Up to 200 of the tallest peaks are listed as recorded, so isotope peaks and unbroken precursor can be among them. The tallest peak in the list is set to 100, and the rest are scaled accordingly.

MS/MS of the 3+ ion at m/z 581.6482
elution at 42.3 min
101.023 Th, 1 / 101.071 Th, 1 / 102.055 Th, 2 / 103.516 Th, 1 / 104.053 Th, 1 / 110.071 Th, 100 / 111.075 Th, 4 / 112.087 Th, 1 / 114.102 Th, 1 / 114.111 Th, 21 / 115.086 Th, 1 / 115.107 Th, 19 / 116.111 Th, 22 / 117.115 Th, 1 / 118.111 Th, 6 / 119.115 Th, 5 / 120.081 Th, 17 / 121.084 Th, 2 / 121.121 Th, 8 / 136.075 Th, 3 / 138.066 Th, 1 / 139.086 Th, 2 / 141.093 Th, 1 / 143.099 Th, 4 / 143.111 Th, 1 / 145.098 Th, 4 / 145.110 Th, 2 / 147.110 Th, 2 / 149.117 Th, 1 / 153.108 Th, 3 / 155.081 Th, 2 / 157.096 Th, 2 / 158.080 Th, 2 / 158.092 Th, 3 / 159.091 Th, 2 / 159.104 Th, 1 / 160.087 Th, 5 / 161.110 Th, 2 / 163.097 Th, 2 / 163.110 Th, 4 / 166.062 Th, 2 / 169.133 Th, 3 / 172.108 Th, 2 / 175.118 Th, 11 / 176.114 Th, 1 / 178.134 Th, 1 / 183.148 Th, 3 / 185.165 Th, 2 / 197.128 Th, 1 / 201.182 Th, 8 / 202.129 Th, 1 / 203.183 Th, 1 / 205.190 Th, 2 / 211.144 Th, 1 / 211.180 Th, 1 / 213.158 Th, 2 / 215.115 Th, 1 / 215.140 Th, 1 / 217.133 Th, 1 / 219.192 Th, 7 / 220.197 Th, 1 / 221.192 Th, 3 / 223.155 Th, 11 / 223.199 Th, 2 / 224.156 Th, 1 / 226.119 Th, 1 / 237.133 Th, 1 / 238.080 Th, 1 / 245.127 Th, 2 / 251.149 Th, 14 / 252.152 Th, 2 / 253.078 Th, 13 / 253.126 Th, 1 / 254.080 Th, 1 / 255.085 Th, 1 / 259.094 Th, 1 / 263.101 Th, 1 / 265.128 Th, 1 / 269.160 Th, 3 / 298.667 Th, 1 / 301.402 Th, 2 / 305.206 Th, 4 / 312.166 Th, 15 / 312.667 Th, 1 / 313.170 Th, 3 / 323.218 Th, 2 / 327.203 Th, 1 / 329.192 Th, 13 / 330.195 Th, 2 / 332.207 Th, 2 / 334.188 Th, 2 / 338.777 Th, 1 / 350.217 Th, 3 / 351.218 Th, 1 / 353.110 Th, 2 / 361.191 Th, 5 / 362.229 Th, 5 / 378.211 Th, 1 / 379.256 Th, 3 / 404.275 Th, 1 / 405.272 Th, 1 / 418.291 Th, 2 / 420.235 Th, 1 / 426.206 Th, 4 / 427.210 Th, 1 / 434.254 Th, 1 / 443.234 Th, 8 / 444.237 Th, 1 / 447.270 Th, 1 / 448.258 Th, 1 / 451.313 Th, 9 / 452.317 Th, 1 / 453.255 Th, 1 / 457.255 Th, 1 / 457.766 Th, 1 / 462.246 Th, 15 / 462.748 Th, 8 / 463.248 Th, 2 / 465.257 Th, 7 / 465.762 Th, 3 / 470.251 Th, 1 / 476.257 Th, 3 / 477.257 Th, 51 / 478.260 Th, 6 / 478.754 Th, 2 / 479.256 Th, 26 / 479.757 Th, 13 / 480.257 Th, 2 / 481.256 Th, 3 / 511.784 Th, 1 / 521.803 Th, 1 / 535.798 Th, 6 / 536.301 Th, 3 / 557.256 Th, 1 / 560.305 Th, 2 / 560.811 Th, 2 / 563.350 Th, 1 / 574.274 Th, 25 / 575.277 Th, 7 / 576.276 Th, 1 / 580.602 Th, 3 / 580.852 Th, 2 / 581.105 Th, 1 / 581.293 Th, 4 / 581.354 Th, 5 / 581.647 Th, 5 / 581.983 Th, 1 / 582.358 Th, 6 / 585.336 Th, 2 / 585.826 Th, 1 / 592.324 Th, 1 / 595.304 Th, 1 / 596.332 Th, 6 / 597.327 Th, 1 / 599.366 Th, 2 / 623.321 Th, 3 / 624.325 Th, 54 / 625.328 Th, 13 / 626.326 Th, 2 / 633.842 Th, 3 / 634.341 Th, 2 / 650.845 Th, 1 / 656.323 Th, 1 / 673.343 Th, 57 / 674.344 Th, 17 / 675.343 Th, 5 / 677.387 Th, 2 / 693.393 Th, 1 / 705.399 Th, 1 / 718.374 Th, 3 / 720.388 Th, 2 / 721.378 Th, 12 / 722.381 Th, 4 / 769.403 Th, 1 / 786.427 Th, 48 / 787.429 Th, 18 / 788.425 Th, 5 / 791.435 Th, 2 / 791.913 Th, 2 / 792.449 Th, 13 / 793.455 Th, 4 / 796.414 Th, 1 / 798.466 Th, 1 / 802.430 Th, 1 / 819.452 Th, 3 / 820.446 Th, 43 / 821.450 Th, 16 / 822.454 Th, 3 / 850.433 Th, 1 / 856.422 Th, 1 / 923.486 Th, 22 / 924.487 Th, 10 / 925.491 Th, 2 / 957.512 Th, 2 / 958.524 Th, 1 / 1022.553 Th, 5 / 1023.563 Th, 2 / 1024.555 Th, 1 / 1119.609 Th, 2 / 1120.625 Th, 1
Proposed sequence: [+304.2054]-GDFPVHLVMNPGR
Estimated probability: 0.99
Molecular formula: C71[13C]7H123N22[15N]O20S; Error: -0.7 ppm; Source protein: Laminin subunit alpha (C7M84_002668, A0A423TQC0); Residues: 795-807
Marked peaks: 104.053 imm(M), 110.071 imm(H), 111.075 imm(H) 13C, 112.087 imm(R-NH3), 114.102 reporter ion, 114.111 reporter ion, 115.107 reporter ion, 116.111 reporter ion, 117.115 reporter ion, 118.111 reporter ion, 119.115 reporter ion, 121.121 reporter ion, 155.081 PG internal, 158.092 y(1)-NH3+, 169.133 PV-CO internal, 175.118 y(1)+, 185.165 LV-CO internal, 197.128 PV internal, 213.158 LV internal, 215.115 y(2)-NH3+, 217.133 FP-CO internal, 223.155 HL-CO internal, 224.156 HL-CO internal 13C, 237.133 VH internal, 245.127 FP internal, 251.149 HL internal, 252.152 HL internal 13C, 263.101 DF internal, 312.166 y(3)-NH3+, 313.170 y(3)-NH3+ 13C, 329.192 y(3)+, 330.195 y(3)+ 13C, 334.188 PVH internal, 350.217 VHL internal, 351.218 VHL internal 13C, 362.229 b(1)+, 426.206 y(4)-NH3+, 427.210 y(4)-NH3+ 13C, 443.234 y(4)+, 444.237 y(4)+ 13C, 447.270 PVHL internal, 462.246 y(8)++, 462.748 y(8)++ 13C, 463.248 y(8)++ 13C2, 470.251 b(6)-H2O++, 477.257 b(2)+, 478.260 b(2)+ 13C, 479.256 b(6)++, 479.757 b(6)++ 13C, 480.257 b(6)++ 13C2, 481.256 FPVH internal, 511.784 y(9)++, 535.798 b(7)++, 536.301 b(7)++ 13C, 560.305 y(10)++, 560.811 y(10)++ 13C, 574.274 y(5)+, 575.277 y(5)+ 13C, 576.276 y(5)+ 13C2, 581.647 precursor+++, 581.983 precursor+++ 13C, 585.336 b(8)++, 596.332 a(3)+, 624.325 b(3)+, 625.328 b(3)+ 13C, 626.326 b(3)+ 13C2, 633.842 y(11)++, 634.341 y(11)++ 13C, 650.845 b(9)++, 656.323 y(6)-NH3+, 673.343 y(6)+, 674.344 y(6)+ 13C, 675.343 y(6)+ 13C2, 721.378 b(4)+, 722.381 b(4)+ 13C, 769.403 y(7)-NH3+, 786.427 y(7)+, 787.429 y(7)+ 13C, 792.449 a(5)+, 793.455 a(5)+ 13C, 802.430 b(5)-H2O+, 820.446 b(5)+, 821.450 b(5)+ 13C, 822.454 b(5)+ 13C2, 923.486 y(8)+, 924.487 y(8)+ 13C, 925.491 y(8)+ 13C2, 957.512 b(6)+, 1022.553 y(9)+, 1023.563 y(9)+ 13C, 1119.609 y(10)+

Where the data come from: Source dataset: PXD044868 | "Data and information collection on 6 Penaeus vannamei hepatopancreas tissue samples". The sample was obtained from Penaeus vannamei. Sample conditions: material: hepatopancreas; treatment: white spot syndrome virus infection; time: 12 h post infection. Proteolytic enzyme: trypsin. Mass spectrometer: Q Exactive HF.